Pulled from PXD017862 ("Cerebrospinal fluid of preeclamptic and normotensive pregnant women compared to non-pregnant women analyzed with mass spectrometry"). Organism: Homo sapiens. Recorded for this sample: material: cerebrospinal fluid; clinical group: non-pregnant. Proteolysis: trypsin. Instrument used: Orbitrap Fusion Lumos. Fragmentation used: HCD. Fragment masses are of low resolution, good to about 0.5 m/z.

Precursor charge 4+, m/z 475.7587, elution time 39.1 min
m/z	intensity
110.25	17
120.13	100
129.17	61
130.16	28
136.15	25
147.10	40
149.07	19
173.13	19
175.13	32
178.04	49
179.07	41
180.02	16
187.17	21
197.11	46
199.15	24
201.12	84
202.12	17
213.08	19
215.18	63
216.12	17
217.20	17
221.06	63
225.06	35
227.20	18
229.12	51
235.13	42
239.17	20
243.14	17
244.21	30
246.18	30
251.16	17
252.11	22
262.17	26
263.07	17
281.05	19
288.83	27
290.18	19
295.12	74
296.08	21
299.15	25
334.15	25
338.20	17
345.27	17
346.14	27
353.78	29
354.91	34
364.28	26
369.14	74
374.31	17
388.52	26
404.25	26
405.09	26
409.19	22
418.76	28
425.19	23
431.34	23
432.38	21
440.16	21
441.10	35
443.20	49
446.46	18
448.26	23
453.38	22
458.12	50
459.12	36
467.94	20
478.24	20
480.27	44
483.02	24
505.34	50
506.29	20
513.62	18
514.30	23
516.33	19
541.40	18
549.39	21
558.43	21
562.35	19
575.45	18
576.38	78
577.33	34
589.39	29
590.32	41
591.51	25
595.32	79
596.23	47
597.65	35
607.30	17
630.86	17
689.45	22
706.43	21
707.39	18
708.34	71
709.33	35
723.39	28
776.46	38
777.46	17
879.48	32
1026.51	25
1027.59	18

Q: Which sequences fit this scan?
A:
  VELLHNPAFCSLATTKR (prob. 99%)

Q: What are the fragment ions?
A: 175.13 [y1 +R]; 404.25 [y3 +TK]; 505.34 [y4 +T]; 576.38 [y5 +A]; 689.45 [y6 +L]; 776.46 [y7 +S]; 879.48 [y8 +C]; 440.16 [y8++]; 1026.51 [y9 +F]; 549.39 [y10++ +A]; 723.39 [y13++ +HNP]; 229.12 [b2 +VE]; 706.43 [b6]; 353.78 [b6++]; 201.12 [a2]; 110.25 [H immonium]; 120.13 [F immonium]; 506.29 [y4 13C]; 577.33 [y5 13C]; 777.46 [y7 13C]; 1027.59 [y9 13C]

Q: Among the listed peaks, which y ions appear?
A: y1, y3, y4, y5, y6, y7, y8, y9, y10 and y13.

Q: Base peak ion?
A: The annotation at m/z 120.13 is F immonium, which stands for the immonium ion of phenylalanine.

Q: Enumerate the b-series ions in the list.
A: b2 and b6.

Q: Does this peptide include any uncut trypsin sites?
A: Missed cleavage count: 1; located after K16.